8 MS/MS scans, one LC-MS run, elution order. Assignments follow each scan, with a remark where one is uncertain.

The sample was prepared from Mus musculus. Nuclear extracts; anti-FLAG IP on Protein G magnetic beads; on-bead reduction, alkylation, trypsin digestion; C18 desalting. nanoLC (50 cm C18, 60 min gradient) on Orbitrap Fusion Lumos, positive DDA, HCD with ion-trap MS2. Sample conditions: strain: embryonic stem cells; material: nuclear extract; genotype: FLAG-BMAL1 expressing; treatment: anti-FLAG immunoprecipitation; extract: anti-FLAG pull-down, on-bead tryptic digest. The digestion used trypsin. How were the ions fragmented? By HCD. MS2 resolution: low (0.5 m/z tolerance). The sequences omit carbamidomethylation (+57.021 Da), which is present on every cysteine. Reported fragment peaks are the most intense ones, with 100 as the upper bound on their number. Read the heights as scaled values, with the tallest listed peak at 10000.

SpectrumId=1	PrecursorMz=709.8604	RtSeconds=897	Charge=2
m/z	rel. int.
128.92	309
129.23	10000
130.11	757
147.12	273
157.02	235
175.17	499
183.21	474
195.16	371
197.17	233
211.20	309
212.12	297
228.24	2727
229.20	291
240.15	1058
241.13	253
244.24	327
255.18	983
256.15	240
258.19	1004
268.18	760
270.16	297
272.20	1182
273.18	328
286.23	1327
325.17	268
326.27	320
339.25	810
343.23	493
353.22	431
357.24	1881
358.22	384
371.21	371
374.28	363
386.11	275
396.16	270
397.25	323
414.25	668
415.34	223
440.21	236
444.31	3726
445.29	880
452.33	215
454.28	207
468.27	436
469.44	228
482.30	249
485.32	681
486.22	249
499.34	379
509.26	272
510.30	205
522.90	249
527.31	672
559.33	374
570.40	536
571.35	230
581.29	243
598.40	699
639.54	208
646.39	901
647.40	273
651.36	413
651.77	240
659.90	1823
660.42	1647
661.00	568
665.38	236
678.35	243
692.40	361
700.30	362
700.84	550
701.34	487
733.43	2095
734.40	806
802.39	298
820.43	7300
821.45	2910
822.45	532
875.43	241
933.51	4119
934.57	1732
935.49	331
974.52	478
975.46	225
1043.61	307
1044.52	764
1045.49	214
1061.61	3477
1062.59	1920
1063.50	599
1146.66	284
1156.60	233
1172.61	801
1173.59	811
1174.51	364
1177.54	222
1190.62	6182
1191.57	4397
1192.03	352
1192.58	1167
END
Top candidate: VKEQ[+0.9840]LSSSDTAPR - 0.75; or VKEQLSSSDTAPR isolated at M+1 - 0.20
Either deamidation, or the instrument picked a heavier isotope.
Ions assigned (top candidate): 175.17: y1 | 211.20: b2-NH3 | 228.24: b2 | 255.18: y2-NH3 | 272.20: y2 | 326.27: y3-NH3 | 339.25: b3-H2O | 343.23: y3 | 357.24: b3 | 358.22: b3+i | 444.31: y4 | 445.29: y4+i | 468.27: b4-H2O | 559.33: y5 | 581.29: b5-H2O | 646.39: y6 | 647.40: y6+i | 660.42: y12^2 | 733.43: y7 | 734.40: y7+i | 802.39: y8-H2O | 820.43: y8 | 821.45: y8+i | 933.51: y9 | 934.57: y9+i | 1044.52: y10-H2O | 1062.59: y10 | 1063.50: y10+i | 1173.59: y11-H2O | 1191.57: y11

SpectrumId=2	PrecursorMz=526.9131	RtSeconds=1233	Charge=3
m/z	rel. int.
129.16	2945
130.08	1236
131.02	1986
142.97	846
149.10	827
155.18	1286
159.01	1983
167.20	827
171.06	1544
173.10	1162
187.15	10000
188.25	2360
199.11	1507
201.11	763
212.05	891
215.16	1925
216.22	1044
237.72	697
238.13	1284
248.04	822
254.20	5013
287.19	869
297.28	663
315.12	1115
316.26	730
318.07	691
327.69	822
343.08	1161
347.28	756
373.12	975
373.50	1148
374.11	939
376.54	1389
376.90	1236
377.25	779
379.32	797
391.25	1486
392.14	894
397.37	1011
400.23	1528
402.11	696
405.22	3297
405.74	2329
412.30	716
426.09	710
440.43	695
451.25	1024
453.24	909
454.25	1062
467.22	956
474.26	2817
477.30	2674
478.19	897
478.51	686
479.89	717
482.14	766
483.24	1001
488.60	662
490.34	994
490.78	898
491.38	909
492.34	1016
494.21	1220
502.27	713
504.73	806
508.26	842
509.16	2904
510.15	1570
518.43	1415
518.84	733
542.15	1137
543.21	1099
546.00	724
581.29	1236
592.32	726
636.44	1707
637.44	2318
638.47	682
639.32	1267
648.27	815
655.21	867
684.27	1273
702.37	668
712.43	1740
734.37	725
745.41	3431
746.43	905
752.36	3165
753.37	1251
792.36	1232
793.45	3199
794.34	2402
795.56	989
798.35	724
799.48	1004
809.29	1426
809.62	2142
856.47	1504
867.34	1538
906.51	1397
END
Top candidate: GGPMGRGGYGGGGSGGGGR[+28.0313] - 0.50
Ions assigned: 212.05: b3 | 343.08: b4 | 400.23: b5 | 474.26: b11^2 | 518.43: y6 | 684.27: y16^2 | 752.36: y18-H2O^2

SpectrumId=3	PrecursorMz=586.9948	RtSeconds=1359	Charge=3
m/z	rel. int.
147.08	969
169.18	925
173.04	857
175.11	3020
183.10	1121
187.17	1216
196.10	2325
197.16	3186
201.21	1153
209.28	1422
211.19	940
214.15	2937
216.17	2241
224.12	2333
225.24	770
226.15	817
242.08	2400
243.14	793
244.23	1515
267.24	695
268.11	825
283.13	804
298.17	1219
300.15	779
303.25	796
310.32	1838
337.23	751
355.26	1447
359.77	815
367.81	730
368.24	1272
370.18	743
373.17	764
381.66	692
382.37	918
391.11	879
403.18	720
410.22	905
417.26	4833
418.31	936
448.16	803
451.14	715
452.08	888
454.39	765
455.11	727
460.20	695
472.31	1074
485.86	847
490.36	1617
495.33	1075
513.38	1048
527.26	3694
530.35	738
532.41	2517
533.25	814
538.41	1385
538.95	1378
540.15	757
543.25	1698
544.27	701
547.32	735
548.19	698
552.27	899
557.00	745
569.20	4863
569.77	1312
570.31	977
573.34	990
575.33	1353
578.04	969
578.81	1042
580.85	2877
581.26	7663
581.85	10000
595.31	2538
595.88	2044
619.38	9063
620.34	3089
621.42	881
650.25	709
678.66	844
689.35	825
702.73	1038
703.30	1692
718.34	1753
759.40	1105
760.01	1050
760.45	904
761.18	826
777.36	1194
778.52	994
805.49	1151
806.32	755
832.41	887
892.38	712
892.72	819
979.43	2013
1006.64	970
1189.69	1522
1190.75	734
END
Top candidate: QLISKPLSSSVSN[+0.9840]NKR - 0.95
Order not shown by the fragments: Q1-L2, S4-K5, P6-L7
Ions assigned: 175.11: y1 | 209.28: y3^2 | 214.15: a2 | 224.12: b2-H2O | 242.08: b2 | 303.25: y2 | 310.32: y5^2 | 337.23: b3-H2O | 355.26: b3 | 403.18: y7^2 | 417.26: y3 | 418.31: y3+i | 490.36: y9^2 | 532.41: y4 | 533.25: y4+i | 552.27: b5-H2O | 581.26: prec-H2O^3 | 595.31: y11^2 | 619.38: y5 | 620.34: y5+i | 702.73: y13^2 | 718.34: y6 | 759.40: y14^2 | 805.49: y7 | 806.32: y7+i | 892.38: y8 | 979.43: y9 | 1189.69: y11 | 1190.75: y11+i

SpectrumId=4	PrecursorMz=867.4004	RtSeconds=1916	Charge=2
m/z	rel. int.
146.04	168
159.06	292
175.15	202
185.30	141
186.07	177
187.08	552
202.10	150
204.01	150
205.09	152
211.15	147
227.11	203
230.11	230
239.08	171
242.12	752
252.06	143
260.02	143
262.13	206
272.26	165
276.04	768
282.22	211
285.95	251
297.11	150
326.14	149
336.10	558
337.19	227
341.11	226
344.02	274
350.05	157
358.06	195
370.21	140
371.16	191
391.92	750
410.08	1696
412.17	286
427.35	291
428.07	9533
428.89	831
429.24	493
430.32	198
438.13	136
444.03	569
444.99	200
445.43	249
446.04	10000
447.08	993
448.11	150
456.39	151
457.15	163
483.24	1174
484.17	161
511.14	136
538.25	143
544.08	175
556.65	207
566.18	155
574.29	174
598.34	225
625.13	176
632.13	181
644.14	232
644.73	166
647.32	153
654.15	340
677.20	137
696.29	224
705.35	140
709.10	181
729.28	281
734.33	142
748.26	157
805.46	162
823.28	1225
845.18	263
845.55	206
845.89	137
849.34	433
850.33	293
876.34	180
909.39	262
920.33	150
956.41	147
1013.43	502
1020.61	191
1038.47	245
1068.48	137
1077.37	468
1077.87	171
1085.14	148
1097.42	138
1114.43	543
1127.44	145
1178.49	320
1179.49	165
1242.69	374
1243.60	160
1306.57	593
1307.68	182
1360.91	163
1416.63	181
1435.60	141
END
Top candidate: SVLQQTGGSM[+15.9949]MDGPGPR - 0.90; or SVLQQTGGSMM[+15.9949]DGPGPR - 0.10
Localization is not certain.
Order not shown by the fragments: S1-V2, L3-Q4, G7-M10, G13-P16
Ions assigned (top candidate): 159.06: a2 | 175.15: y1 | 187.08: b2 | 282.22: b3-H2O | 410.08: b4-H2O | 428.07: b4 | 428.89: b4+i | 483.24: y5 | 484.17: y5+i | 598.34: y6 | 696.29: b7-H2O | 729.28: y7 | 1077.37: y11 | 1178.49: y12 | 1179.49: y12+i | 1306.57: y13 | 1307.68: y13+i

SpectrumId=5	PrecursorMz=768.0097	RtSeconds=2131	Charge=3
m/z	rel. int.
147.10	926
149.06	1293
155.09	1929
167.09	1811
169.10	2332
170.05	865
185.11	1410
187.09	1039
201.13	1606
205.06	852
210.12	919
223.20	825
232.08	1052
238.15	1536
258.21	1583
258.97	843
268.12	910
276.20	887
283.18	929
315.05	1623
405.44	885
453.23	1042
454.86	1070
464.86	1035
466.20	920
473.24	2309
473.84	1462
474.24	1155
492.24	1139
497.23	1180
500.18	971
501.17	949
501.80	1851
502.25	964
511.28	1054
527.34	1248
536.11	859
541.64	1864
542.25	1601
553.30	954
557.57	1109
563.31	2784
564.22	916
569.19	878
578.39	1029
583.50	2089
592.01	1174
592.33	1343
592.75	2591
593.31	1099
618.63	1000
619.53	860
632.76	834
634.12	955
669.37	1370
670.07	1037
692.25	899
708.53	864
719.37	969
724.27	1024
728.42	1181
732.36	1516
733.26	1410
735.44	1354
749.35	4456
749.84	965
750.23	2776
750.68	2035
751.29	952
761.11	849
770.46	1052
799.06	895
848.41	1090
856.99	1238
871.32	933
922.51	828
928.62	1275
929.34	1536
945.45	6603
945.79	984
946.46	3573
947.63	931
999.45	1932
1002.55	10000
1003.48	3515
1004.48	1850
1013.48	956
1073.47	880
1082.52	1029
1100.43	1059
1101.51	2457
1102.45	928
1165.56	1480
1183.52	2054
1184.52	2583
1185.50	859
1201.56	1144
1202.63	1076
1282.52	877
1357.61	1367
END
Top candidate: DAEHN[+0.9840]TVCATTVGPVGEASEEK - 0.95
Order not shown by the fragments: D1-A2, E3-H4, N5-T6, V7-C8, S19-E20
Ions assigned: 147.10: y1 | 169.10: b2-H2O | 187.09: b2 | 258.21: y2-H2O | 276.20: y2 | 453.23: b4 | 464.86: b8^2 | 492.24: y4 | 500.18: b9^2 | 563.31: y5 | 564.22: y5+i | 669.37: b6 | 692.25: y6 | 732.36: y7-NH3 | 749.35: y7 | 848.41: y8 | 945.45: y9 | 999.45: b9 | 1002.55: y10 | 1003.48: y10+i | 1100.43: b10 | 1101.51: y11 | 1102.45: y11+i | 1183.52: b11-H2O | 1201.56: b11 | 1282.52: b12-H2O | 1357.61: b13

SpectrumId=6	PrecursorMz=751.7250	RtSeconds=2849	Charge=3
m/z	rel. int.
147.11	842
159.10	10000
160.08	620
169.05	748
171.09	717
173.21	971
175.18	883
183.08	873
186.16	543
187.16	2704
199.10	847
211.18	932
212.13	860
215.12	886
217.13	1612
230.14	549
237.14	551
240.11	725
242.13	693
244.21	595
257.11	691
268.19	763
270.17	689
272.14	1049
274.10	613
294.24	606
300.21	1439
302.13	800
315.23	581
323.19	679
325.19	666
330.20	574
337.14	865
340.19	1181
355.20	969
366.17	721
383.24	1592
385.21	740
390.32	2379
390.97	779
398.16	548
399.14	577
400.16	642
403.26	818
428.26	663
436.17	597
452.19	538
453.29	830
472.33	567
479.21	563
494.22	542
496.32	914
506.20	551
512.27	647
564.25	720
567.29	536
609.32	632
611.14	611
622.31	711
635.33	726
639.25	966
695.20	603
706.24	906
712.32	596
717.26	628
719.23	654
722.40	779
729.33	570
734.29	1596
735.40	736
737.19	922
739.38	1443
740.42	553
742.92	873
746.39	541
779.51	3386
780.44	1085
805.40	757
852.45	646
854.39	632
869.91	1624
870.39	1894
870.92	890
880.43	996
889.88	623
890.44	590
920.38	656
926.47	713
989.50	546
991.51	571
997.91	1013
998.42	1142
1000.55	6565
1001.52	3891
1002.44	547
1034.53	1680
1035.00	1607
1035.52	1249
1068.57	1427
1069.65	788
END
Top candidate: AAQ[+0.9840]QLRAEKASYAEQLSM[+15.9949]LK - 0.55
Ions assigned: 147.11: y1 | 272.14: b3 | 383.24: b4-NH3 | 390.32: y3-NH3 | 496.32: b5-NH3 | 997.91: b18^2 or b9 | 1068.57: b10 | 1069.65: b10+i

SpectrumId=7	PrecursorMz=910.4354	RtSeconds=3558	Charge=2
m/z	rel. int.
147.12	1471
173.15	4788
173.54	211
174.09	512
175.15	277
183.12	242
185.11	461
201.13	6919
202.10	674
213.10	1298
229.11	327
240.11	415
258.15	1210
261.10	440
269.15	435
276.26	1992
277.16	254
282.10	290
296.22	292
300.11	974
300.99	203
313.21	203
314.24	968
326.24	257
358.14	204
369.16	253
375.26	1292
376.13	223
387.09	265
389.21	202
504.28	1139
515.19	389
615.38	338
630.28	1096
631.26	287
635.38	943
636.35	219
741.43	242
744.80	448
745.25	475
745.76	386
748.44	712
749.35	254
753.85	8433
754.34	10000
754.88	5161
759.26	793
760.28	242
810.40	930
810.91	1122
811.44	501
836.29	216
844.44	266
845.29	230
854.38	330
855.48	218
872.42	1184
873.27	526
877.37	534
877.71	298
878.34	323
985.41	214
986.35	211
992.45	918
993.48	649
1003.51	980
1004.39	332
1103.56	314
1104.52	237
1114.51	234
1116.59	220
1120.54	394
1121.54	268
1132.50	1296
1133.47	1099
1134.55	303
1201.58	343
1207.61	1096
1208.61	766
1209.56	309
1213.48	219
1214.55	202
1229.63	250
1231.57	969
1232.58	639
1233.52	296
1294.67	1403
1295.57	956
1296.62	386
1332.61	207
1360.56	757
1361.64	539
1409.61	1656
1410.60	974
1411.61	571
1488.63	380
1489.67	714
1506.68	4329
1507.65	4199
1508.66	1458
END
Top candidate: SLLPN[+0.9840]SSQDELMEVEK - 0.80; or SLLPNSSQ[+0.9840]DELMEVEK - 0.20
Localization is not certain.
Ions assigned (top candidate): 147.12: y1 | 173.15: a2 | 183.12: b2-H2O | 201.13: b2 | 258.15: y2-H2O | 276.26: y2 | 296.22: b3-H2O | 314.24: b3 | 358.14: y3-NH3 | 375.26: y3 | 376.13: y3+i | 504.28: y4 | 635.38: y5 | 636.35: y5+i | 748.44: y6 | 749.35: y6+i | 753.85: y13^2 | 810.40: b8-H2O or y14^2 | 877.37: y7 | 992.45: y8 | 993.48: y8+i | 1103.56: y9-NH3 | 1104.52: y9-NH3+i | 1120.54: y9 | 1121.54: y9+i | 1207.61: y10 | 1208.61: y10+i | 1294.67: y11 | 1295.57: y11+i | 1409.61: y12 | 1410.60: y12+i | 1488.63: y13-H2O | 1489.67: y13-NH3 | 1506.68: y13 | 1507.65: y13+i

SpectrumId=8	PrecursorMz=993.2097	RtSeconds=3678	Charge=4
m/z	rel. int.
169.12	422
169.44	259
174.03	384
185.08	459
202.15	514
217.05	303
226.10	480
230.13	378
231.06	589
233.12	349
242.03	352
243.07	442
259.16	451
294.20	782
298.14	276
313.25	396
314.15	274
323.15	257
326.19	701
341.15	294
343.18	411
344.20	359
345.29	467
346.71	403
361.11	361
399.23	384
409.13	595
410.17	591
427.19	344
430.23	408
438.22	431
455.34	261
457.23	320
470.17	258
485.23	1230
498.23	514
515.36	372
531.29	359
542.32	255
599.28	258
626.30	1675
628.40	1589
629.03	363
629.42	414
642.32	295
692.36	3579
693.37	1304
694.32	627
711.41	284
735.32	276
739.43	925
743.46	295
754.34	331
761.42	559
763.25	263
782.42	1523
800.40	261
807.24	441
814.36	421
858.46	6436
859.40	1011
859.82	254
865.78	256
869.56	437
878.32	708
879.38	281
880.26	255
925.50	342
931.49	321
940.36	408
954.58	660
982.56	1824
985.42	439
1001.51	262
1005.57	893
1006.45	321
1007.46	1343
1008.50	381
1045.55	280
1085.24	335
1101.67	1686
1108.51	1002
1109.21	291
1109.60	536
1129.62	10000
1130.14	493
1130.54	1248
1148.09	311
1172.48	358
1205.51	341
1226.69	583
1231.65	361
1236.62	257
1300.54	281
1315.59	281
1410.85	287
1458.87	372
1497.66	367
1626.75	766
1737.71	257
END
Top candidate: NSGPVSEVNTGFSPEVKEELN[+0.9840]GSFLNQTEADPSVDM[+15.9949]K - 0.65; or NSGPVSEVNTGFSPEVKEELNGSFLN[+0.9840]QTEADPSVDM[+15.9949]K - 0.10; or NSGPVSEVN[+0.9840]TGFSPEVKEELNGSFLNQTEADPSVDM[+15.9949]K - 0.05
Localization is not certain.
Ions assigned (top candidate): 174.03: a2 | 185.08: b2-NH3 | 202.15: b2 | 231.06: a3 | 259.16: b3 | 294.20: y2 | 298.14: y5^2 | 346.71: y6^2 | 409.13: y3 | 438.22: b5-NH3 | 455.34: b5 | 542.32: b6 | 692.36: y6 | 693.37: y6+i | 878.32: y8 | 879.38: y8+i | 1007.46: y9 | 1008.50: y9+i | 1108.51: y10 | 1236.62: y11